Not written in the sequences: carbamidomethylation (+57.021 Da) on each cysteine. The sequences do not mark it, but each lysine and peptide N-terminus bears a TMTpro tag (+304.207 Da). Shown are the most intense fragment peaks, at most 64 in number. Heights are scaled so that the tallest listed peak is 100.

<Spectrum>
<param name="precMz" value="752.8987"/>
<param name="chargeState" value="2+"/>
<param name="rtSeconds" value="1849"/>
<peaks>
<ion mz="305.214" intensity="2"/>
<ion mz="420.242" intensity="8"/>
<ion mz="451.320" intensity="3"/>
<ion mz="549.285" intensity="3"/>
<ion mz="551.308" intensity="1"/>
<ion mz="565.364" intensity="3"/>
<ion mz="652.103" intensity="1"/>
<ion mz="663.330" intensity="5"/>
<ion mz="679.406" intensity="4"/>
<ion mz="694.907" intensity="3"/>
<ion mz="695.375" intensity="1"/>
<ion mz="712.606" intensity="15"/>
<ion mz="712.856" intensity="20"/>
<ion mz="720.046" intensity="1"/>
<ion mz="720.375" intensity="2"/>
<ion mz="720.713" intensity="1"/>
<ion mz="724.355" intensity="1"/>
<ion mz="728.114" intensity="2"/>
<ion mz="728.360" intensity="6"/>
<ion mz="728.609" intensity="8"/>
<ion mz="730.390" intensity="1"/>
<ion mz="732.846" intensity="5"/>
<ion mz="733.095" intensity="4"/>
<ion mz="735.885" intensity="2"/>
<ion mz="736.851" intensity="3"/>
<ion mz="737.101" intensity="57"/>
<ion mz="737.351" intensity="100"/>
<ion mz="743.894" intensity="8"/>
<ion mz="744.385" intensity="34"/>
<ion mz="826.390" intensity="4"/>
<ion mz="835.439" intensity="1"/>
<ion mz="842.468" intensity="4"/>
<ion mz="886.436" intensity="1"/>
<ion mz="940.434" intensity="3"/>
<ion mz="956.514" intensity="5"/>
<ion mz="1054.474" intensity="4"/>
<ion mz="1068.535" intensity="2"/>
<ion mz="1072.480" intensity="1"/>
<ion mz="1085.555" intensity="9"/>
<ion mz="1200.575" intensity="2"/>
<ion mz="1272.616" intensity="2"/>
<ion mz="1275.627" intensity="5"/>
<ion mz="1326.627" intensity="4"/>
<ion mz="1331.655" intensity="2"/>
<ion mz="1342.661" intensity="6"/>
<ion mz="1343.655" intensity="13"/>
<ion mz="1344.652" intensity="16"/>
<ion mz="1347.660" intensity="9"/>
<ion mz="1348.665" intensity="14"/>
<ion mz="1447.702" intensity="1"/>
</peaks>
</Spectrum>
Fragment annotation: 744.385 is precursor-NH3^2, 1085.555 is y6, 743.894 is precursor-H2O^2, 420.242 is b1, 956.514 is y5, 663.330 is b3, 679.406 is y3, 826.390 is b4, 1054.474 is b6, 842.468 is y4, 565.364 is y2, 940.434 is b5, 549.285 is b2, 451.320 is y1, 1068.535 is y6-NH3, 305.214 is intact tag
Likeliest peptide: DENYNNK (very strong, 99%)
PTMs: only the fixed ones
Formula: C52[13C]14H103N13[15N]4O22
Theoretical neutral mass: 1503.7815 Da
Precursor error: +0.9 ppm
Matched intensity: 24%
Bond coverage: 6 of 6
Measured neutral mass: 1503.783 Da
Stretches of unproven order: none

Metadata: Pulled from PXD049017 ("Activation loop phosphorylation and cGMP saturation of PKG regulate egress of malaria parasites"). The biological source of the sample is Plasmodium falciparum 3D7. The sample: strain: 3D7; material: schizonts; treatment: compound 2 for 2 h then washout for 15 min; extract: phosphopeptides (SMOAC TiO2 and Fe-NTA), high pH reversed-phase fraction; tmt mix: PKG-GFP control, pkg T695A and pkg T695E lines (rapamycin treated), 3 biological x 2 technical replicates; fraction: 4. Protease: trypsin. Run on Orbitrap Eclipse, fragmented with CID.